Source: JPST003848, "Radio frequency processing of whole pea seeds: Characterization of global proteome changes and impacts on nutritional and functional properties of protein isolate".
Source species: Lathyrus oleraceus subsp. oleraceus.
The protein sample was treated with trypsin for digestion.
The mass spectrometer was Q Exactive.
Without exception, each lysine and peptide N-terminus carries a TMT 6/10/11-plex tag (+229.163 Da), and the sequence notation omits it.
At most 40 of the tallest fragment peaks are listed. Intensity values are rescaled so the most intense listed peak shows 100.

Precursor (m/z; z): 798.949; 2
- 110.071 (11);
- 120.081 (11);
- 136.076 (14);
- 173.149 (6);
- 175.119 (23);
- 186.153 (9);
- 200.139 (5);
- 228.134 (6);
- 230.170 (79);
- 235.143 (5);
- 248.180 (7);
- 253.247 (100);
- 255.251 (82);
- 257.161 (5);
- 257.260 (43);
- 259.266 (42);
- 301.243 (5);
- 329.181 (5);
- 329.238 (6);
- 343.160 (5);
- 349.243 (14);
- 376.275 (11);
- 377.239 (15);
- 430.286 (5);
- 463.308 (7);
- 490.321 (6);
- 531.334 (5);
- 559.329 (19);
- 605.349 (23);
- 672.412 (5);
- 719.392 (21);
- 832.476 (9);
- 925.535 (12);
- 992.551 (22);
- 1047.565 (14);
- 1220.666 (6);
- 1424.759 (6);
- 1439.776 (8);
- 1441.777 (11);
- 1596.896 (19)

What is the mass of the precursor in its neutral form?
It is 1595.883 Da, since (m/z − 1.00728) × 2 gives that value.

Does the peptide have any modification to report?
No, nothing to report.

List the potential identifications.
1. FLDNLTNIYVR [99%]

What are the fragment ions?
175.12 y1
992.55 y8
1220.67 y10
377.24 b1
490.32 b2
605.35 b3
719.39 b4
832.48 b5
1047.57 b7
257.16 y2-NH3
349.24 a1
1596.90 parent
329.18 internal NLT
343.16 internal LDN
120.08 immonium F
136.08 immonium Y
230.17 whole tag

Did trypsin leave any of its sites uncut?
No site was missed.

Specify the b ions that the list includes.
b1, b2, b3, b4, b5 and b7.

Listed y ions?
y1, y8 and y10.